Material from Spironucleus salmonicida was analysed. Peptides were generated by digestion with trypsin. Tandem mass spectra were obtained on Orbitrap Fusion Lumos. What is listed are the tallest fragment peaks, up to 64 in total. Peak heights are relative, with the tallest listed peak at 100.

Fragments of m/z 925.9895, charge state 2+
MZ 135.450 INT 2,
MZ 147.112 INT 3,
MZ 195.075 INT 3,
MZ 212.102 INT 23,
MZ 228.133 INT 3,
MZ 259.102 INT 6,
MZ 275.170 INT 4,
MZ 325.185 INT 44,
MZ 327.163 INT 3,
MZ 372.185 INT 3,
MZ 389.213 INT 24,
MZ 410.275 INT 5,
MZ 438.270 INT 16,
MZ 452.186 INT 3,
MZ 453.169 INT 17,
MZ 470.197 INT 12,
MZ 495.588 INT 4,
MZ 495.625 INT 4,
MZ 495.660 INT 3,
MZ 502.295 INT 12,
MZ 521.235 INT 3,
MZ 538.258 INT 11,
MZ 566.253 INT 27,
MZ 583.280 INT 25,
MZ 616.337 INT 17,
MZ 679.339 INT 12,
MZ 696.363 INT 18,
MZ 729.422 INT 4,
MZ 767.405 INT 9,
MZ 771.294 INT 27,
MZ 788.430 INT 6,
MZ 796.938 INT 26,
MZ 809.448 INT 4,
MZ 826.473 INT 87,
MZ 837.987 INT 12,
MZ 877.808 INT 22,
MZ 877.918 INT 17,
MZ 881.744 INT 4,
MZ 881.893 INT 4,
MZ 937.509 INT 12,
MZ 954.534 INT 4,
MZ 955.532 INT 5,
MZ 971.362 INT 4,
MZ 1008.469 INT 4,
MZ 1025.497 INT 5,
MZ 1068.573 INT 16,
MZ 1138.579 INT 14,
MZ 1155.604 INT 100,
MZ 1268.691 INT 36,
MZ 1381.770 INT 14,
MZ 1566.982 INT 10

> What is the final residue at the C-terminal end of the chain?
K, lysine.

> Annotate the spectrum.
147.11	y(1)
275.17	y(3)
389.21	y(4)
502.30	y(5)
616.34	y(6)
729.42	y(7)
826.47	y(8)
954.53	y(9)
1068.57	y(10)
1155.60	y(11)
1268.69	y(12)
1381.77	y(13)
796.94	y(15)^2
259.10	b(3)
470.20	b(5)
583.28	b(6)
696.36	b(7)
1025.50	b(10)
372.19	y(4)-NH3
809.45	y(8)-NH3
937.51	y(9)-NH3
1138.58	y(11)-NH3
788.43	y(15)-NH3^2
452.19	b(5)-H2O
453.17	b(5)-NH3
566.25	b(6)-NH3
679.34	b(7)-NH3
1008.47	b(10)-NH3
212.10	int. NP
228.13	int. NL
325.19	int. PNL
438.27	int. PNLI
955.53	y(9)+i

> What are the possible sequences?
{"SGNPNLISNQPLNINGAK": "99%"}

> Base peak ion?
The signal at m/z 1155.604 is annotated y(11): the last 11 residues (SNQPLNINGAK), charge 1+.

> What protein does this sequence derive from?
Uncharacterized protein (SS50377_17842, V6LP75), residues 108 to 125.